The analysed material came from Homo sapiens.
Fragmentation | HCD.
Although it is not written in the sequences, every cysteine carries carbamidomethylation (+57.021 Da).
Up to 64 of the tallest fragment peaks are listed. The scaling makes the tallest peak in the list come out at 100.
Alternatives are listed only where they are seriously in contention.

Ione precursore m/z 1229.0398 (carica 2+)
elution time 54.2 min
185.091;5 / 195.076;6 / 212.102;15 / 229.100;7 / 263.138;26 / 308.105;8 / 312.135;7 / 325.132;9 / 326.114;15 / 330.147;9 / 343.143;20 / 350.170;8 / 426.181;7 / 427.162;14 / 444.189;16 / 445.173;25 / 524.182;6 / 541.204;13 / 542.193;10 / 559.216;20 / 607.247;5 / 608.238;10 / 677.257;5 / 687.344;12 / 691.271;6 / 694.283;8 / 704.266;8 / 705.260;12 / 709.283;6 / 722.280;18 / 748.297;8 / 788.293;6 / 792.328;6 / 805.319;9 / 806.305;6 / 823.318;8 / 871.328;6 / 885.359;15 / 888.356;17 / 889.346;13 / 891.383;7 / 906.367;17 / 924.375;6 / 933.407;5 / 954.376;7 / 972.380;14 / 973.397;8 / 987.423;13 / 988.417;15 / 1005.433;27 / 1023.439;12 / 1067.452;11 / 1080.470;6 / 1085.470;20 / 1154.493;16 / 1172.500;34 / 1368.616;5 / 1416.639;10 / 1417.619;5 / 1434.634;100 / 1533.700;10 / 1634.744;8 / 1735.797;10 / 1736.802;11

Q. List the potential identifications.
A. NPMTN[+0.9840]YTTVPQEFMDHSISPF
P(correct): 0.99

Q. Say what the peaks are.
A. 263.138 y2 | 350.170 y3 | 687.344 y6 | 933.407 y8 | 1080.470 y9 | 1434.634 y12 | 1533.700 y13 | 1634.744 y14 | 1735.797 y15 | 212.102 b2 | 343.143 b3 | 444.189 b4 | 559.216 b5 | 722.280 b6 | 924.375 b8 | 1023.439 b9 | 195.076 b2-NH3 | 325.132 b3-H2O | 326.114 b3-NH3 | 426.181 b4-H2O | 427.162 b4-NH3 | 541.204 b5-H2O | 542.193 b5-NH3 | 704.266 b6-H2O | 805.319 b7-H2O | 806.305 b7-NH3 | 906.367 b8-H2O | 1005.433 b9-H2O | 694.283 a6 | 185.091 internal SP | 229.100 internal PM | 312.135 internal PMT-H2O | 330.147 internal PMT | 445.173 internal PMTN[+0.9840] | 608.238 internal PMTN[+0.9840]Y | 709.283 internal PMTN[+0.9840]YT | 748.297 internal PQEFMD | 1736.802 y15 isotope

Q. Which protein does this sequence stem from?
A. Sulfotransferase 1A1 (SULT1A1, P50225), residues 235 to 255.

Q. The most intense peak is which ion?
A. The peak at m/z 1434.634 is the ion y12, which here means the last 12 residues (PQEFMDHSISPF), charge 1+.

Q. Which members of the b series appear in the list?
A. b2, b3, b4, b5, b6, b8 and b9.